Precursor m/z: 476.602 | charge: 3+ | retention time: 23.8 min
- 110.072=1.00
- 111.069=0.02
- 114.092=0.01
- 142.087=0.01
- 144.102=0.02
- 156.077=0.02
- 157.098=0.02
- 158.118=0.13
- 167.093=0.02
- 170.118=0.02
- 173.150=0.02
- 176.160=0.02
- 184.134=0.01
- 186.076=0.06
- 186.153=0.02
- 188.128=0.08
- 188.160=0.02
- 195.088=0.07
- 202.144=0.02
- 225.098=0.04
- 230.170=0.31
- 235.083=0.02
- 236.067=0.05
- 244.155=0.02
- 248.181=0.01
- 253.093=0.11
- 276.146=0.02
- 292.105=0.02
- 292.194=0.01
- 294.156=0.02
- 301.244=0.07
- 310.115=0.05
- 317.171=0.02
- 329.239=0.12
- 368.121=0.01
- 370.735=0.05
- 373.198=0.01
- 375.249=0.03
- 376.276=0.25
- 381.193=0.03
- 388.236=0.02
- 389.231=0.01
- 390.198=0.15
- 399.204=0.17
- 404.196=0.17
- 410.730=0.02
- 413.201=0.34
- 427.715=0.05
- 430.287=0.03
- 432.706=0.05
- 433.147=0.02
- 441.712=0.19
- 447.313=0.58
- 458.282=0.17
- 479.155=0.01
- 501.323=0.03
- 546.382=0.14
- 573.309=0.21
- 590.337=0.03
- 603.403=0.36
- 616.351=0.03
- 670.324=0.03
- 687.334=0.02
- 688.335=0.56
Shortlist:
#1 (tmt)-VEN(deam)DHGVAK(tmt) 99%
Theoretical neutral mass: 1426.7822 Da
Cleavages seen: 8 of 8
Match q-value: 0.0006
Protein match: Titin (Ttn, A2ASS6)
Organism: Mus musculus
Precursor neutral mass: 1426.784 Da
Residues whose order the peaks leave open: none
Peak annotations:
- 110.072=1.00 imm H
- 111.069=0.02 ?
- 114.092=0.01 ?
- 142.087=0.01 ?
- 144.102=0.02 ?
- 156.077=0.02 ?
- 157.098=0.02 int GV
- 158.118=0.13 ?
- 167.093=0.02 int HG-CO
- 170.118=0.02 ?
- 173.150=0.02 ?
- 176.160=0.02 ?
- 184.134=0.01 ?
- 186.076=0.06 ?
- 186.153=0.02 ?
- 188.128=0.08 ?
- 188.160=0.02 ?
- 195.088=0.07 int HG
- 202.144=0.02 ?
- 225.098=0.04 int DH-CO
- 230.170=0.31 tag ion
- 235.083=0.02 ?
- 236.067=0.05 ?
- 244.155=0.02 ?
- 248.181=0.01 ?
- 253.093=0.11 int DH
- 276.146=0.02 ?
- 292.105=0.02 ?
- 292.194=0.01 ?
- 294.156=0.02 int HGV
- 301.244=0.07 a1
- 310.115=0.05 int DHG
- 317.171=0.02 ?
- 329.239=0.12 b1
- 368.121=0.01 int N(deam)DH
- 370.735=0.05 y5^2
- 373.198=0.01 ?
- 375.249=0.03 ?
- 376.276=0.25 y1
- 381.193=0.03 ?
- 388.236=0.02 ?
- 389.231=0.01 ?
- 390.198=0.15 ?
- 399.204=0.17 ?
- 404.196=0.17 b5-H2O^2
- 410.730=0.02 ?
- 413.201=0.34 b5^2
- 427.715=0.05 ?
- 430.287=0.03 a2
- 432.706=0.05 b6-H2O^2
- 433.147=0.02 ?
- 441.712=0.19 b6^2
- 447.313=0.58 y2
- 458.282=0.17 b2
- 479.155=0.01 ?
- 501.323=0.03 ?
- 546.382=0.14 y3
- 573.309=0.21 b3
- 590.337=0.03 ?
- 603.403=0.36 y4
- 616.351=0.03 ?
- 670.324=0.03 b4-H2O
- 687.334=0.02 ?
- 688.335=0.56 b4

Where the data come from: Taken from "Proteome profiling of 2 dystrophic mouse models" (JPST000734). The sample was sourced from Mus musculus. Sample details: strain: C57BL/6 background; material: tibialis anterior muscle; health: mixed: healthy and Duchenne muscular dystrophy models; time: 16 weeks of age; multiplexed genotypes: wild type, mdx, mdx52 (3 mice each); fraction: IEF fraction 39. The digesting enzyme was trypsin. Acquisition: HCD on Q Exactive.